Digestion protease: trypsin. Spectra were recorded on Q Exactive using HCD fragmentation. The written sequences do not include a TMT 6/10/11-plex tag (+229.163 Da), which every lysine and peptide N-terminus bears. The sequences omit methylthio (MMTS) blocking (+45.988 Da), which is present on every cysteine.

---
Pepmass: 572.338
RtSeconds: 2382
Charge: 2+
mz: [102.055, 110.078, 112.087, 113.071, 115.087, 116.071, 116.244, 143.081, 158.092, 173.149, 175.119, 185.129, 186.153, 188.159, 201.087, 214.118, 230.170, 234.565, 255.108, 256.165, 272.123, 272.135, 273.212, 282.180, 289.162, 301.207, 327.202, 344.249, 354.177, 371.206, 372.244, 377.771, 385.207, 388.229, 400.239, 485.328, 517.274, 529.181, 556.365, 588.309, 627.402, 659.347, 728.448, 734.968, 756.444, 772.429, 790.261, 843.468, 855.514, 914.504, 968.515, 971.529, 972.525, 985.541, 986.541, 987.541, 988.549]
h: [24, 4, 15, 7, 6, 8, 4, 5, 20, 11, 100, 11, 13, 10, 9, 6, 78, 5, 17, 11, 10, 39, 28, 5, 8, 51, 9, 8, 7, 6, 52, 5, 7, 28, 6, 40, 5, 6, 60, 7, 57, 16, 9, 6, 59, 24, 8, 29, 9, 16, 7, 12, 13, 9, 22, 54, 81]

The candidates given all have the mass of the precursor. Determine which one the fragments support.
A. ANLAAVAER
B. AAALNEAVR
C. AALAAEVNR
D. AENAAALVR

C, i.e. AALAAEVNR.

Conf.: very strong
What each peak is: y1 +R (175.119), y2 +N (289.162), y3 +V (388.229), y4 +E (517.274), y5 +A (588.309), y6 +A (659.347), y7 +L (772.429), y8 +A (843.468), b1 +A (301.207), b2 +A (372.244), b3 +L (485.328), b4 +A (556.365), b5 +A (627.402), b6 +E (756.444), b7 +V (855.514), y1-NH3 (158.092), y2-NH3 (272.135), y3-NH3 (371.206), a1 (273.212), a2 (344.249), a6 (728.448), internal-AA-CO (115.087), internal-AA (143.081), internal-AL (185.129), internal-AE (201.087), internal-VN (214.118), internal-ALA (256.165), internal-AAE (272.123), internal-ALAA (327.202), internal-LAAE (385.207), Imm-E (102.055), Imm-R-NH3 (112.087), cleaved tag (230.170)